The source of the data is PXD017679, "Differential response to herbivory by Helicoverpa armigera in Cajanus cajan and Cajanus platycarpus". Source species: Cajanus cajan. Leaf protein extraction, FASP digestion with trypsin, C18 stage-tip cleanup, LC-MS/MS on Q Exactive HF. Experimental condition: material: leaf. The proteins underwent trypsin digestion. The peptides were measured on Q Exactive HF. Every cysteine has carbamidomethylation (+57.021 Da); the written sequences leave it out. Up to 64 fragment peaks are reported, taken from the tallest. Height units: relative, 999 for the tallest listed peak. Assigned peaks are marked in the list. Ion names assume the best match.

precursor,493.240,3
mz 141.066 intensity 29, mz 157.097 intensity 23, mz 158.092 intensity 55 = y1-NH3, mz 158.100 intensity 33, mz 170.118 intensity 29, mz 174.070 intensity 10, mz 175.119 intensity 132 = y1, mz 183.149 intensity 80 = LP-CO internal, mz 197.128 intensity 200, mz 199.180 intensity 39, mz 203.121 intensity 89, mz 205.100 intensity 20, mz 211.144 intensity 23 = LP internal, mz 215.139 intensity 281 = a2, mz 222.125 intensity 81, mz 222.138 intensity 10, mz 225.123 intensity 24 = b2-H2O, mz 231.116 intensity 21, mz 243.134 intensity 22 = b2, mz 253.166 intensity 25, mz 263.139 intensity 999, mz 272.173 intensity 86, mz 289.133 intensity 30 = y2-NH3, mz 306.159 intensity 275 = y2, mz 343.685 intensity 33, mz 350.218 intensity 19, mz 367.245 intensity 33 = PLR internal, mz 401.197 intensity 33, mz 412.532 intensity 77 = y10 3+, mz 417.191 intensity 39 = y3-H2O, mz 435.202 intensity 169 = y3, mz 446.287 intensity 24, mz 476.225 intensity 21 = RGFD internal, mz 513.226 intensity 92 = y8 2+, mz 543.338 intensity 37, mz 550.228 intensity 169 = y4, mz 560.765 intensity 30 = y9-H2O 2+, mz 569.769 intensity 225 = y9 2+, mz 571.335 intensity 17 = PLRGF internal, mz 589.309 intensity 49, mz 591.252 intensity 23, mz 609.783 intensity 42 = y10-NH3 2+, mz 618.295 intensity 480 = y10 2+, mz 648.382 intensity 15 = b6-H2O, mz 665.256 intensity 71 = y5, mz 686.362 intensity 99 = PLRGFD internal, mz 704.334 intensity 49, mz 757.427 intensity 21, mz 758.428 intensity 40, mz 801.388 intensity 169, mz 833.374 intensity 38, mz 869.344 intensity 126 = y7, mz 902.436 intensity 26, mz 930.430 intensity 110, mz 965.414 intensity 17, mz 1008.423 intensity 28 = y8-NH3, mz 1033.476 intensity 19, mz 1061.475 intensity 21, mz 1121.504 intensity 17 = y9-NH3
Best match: ELPLRGFDDEMR (confidence 99%)
Calculated monoisotopic mass: 1476.7031 Da
Bonds covered: 9 of 11
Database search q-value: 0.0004
From protein: Glutathione reductase (KK1_027338, A0A151S7T2)
Position in protein: 235-246
Organism: Cajanus cajan
Measured neutral mass: 1476.698 Da